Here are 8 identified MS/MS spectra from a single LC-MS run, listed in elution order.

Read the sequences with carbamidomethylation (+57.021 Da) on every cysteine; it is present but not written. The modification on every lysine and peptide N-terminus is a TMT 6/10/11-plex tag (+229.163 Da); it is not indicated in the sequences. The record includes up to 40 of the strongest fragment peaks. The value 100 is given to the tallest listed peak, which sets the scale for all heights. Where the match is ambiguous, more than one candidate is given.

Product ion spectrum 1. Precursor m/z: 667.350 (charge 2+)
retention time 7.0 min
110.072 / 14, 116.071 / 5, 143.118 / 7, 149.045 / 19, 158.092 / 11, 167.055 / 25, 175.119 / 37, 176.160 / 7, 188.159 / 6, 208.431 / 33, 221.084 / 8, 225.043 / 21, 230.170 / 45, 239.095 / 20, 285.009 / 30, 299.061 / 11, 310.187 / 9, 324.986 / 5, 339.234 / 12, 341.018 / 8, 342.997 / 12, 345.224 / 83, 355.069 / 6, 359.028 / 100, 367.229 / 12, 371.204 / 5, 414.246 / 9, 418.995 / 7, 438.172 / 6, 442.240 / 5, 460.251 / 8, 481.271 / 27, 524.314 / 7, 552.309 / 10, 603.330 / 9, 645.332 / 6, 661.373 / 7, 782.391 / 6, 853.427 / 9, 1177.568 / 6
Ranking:
- HNAHGAGN[Deamidated]GLR, probability 0.98
Marked peaks: imm(H) (110.07), y1-NH3 (158.09), y1 (175.12), whole tag (230.17), a1 (339.23), y3 (345.22), b1 (367.23), y4-H2O (442.24), y4 (460.25), b2 (481.27), a3 (524.31), b3 (552.31), y7 (645.33), y8 (782.39), y9 (853.43)

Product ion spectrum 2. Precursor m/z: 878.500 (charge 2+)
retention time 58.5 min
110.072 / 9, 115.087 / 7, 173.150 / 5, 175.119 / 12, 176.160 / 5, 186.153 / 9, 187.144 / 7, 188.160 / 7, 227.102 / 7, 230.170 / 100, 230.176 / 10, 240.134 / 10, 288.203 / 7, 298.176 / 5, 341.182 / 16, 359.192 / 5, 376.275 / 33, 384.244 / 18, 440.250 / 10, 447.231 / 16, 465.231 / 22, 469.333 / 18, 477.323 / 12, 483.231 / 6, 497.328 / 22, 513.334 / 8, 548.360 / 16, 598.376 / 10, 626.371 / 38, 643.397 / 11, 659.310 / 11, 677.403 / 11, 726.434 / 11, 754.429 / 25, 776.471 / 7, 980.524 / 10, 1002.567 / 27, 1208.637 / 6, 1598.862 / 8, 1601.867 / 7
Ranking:
- PGLEQPEVEATK, probability 0.99
Marked peaks: int. PE (227.10), whole tag (230.17), y1 (376.28), b2 (384.24), a3 (469.33), y2 (477.32), b3 (497.33), y3 (548.36), a4 (598.38), b4 (626.37), y4 (677.40), a5 (726.43), b5 (754.43), y5 (776.47), b7 (980.52), y7 (1002.57), b9 (1208.64)

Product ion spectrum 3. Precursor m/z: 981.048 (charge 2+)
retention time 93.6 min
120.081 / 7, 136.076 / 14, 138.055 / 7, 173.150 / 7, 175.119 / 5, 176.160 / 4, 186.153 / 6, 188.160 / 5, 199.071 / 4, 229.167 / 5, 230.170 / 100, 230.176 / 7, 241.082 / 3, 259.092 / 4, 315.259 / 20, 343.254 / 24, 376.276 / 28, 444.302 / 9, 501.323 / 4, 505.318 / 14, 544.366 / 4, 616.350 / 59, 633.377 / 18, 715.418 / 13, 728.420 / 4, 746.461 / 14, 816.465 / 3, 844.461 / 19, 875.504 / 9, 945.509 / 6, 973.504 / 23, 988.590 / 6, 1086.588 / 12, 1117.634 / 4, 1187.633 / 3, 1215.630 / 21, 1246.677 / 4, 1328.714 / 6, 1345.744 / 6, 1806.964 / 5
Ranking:
- LTGDVEELEIQEK, probability 0.99
Marked peaks: whole tag (230.17), int. EE-H2O (241.08), int. EE (259.09), a1 (315.26), b1 (343.25), y1 (376.28), b2 (444.30), b3 (501.32), y2 (505.32), b4 (616.35), y3 (633.38), b5 (715.42), y4 (746.46), a6 (816.47), b6 (844.46), y5 (875.50), a7 (945.51), b7 (973.50), y6 (988.59), b8 (1086.59), y7 (1117.63), a9 (1187.63), b9 (1215.63), y8 (1246.68), b10 (1328.71), y9 (1345.74)

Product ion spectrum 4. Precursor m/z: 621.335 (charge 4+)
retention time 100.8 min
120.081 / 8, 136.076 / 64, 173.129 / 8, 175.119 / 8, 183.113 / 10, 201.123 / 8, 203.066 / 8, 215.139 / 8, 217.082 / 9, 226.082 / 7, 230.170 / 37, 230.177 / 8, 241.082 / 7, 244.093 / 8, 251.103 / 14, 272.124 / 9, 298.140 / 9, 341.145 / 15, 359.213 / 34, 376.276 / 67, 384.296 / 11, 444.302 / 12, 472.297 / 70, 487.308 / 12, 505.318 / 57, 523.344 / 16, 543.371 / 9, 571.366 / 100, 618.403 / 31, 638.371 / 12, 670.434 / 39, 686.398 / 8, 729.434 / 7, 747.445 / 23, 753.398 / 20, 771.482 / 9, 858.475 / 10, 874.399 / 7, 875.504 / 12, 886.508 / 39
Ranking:
- EIVVTDYSDQNLQELEK via the M+1 peak, probability 0.99
Marked peaks: imm(Y) (136.08), int. VT-CO (173.13), int. VT-H2O (183.11), int. VT (201.12), int. SD (203.07), int. TD (217.08), whole tag (230.17), int. DQ (244.09), int. YS (251.10), b1 (359.21), y1 (376.28), a2 (444.30), b2 (472.30), y2-H2O (487.31), y2 (505.32), a3 (543.37), b3 (571.37), y3 (618.40), b4 (670.43), y4-H2O (729.43), y4 (747.45), b5 (771.48), y5-NH3 (858.48), y5 (875.50), b6 (886.51)

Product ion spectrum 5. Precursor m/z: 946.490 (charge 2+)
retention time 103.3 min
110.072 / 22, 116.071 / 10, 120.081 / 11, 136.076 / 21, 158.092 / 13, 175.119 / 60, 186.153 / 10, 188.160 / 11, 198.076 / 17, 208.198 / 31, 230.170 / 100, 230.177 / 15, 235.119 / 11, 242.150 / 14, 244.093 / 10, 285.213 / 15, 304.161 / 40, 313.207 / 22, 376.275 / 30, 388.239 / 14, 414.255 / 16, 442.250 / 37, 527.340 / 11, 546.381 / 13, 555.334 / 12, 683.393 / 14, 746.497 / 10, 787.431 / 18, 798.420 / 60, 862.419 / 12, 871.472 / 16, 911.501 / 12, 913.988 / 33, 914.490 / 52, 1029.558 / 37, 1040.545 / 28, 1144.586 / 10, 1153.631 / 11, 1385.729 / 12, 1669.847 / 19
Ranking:
- M[Oxidation]ELQDLELQLEER via the M+1 peak, probability 0.99
Marked peaks: y1-NH3 (158.09), y1 (175.12), whole tag (230.17), y2 (304.16), b2-CH4SO (442.25), b3-CH4SO (555.33), b4-CH4SO (683.39), y6 (787.43), b5-CH4SO (798.42), b5 (862.42), b6-CH4SO (911.50), parent-CH4SO++ (913.99), parent-CH4SO++ iso1 (914.49), y8 (1029.56), b7-CH4SO (1040.55), y9 (1144.59), b8-CH4SO (1153.63), y11 (1385.73)

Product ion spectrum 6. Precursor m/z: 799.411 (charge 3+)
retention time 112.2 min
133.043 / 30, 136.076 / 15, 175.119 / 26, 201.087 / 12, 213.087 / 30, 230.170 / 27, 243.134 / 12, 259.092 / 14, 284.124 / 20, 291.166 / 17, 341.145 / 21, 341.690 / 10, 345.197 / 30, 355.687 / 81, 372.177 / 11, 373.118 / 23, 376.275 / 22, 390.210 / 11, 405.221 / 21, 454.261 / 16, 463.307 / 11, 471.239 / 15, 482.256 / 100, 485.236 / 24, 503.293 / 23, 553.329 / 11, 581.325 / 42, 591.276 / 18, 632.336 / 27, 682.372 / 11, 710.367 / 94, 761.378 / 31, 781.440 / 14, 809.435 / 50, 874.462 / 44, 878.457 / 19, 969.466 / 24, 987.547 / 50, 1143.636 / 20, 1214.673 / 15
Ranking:
- DHVEVCPDAGVIIEELSQR via the M+1 peak, probability 0.99
Marked peaks: imm(C(cam)) (133.04), y1 (175.12), int. PD (213.09), whole tag (230.17), int. IE (243.13), int. EE (259.09), int. PDA (284.12), b3++ (291.17), int. PDAG (341.15), b1 (345.20), b4++ (355.69), int. IEE (372.18), int. CPD (373.12), y3 (390.21), b5++ (405.22), a2 (454.26), b2 (482.26), b6++ (485.24), y4 (503.29), a3 (553.33), b3 (581.33), b8++ (591.28), y5 (632.34), a4 (682.37), b4 (710.37), y6 (761.38), a5 (781.44), b5 (809.44), y7 (874.46), b6 (969.47), y8 (987.55), y10 (1143.64), y11 (1214.67)

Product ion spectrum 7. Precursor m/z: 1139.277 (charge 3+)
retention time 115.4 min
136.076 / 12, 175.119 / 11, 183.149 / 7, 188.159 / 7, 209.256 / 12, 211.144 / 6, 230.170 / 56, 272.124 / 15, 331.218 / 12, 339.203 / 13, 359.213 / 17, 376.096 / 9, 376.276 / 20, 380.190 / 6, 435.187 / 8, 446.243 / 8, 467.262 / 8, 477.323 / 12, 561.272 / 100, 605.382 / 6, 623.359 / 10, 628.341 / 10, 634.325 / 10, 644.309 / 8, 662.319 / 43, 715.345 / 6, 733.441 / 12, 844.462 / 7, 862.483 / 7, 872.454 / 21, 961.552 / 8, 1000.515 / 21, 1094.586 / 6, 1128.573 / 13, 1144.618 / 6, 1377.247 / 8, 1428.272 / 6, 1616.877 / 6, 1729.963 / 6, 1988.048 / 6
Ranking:
- ESDTPLQQVSIEEILEEQRVEQQTK via the M+1 peak, probability 0.99
Marked peaks: int. PL-CO (183.15), int. PL (211.14), whole tag (230.17), a1 (331.22), int. PLQ (339.20), b1 (359.21), y1 (376.28), b2 (446.24), int. PLQQ (467.26), y2 (477.32), b3 (561.27), y3 (605.38), y8++ (623.36), a4 (634.33), b4-H2O (644.31), b4 (662.32), y4 (733.44), a6 (844.46), y5 (862.48), b6 (872.45), y6 (961.55), b7 (1000.52), y16++ (1094.59), b8 (1128.57), y21++ (1377.25), y11 (1616.88), y12 (1729.96), y14 (1988.05)

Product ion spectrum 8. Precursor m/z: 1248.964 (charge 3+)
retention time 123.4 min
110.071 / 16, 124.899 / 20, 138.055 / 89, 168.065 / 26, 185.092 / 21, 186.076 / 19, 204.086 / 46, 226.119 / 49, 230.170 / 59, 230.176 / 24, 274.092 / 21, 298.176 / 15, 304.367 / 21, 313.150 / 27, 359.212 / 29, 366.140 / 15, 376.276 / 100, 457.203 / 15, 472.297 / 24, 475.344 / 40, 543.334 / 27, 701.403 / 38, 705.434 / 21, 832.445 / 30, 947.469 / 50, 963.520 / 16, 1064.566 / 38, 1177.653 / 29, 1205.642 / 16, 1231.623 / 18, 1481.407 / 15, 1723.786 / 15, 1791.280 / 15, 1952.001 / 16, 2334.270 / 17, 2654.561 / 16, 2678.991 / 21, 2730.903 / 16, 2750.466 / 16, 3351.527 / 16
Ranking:
- ELAGTMDGEGTLFQTESPQSGSILTEETEVK via the M+2 peak, probability 0.90
Marked peaks: whole tag (230.17), int. SPQ (313.15), b1 (359.21), y1 (376.28), int. PQSGS (457.20), b2 (472.30), y2 (475.34), b3 (543.33), b5 (701.40), y4 (705.43), b6 (832.45), b7 (947.47), y6 (963.52), y7 (1064.57), y8 (1177.65)

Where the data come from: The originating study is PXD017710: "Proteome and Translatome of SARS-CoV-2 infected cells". The biological material was derived from Homo sapiens. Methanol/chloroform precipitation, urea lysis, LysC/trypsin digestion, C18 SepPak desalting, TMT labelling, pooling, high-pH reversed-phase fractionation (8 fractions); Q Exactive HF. The sample: run type: fraction series; material: cells; fraction: 2. Enzyme: trypsin. The instrument in this experiment was Q Exactive HF; ions were fragmented by HCD.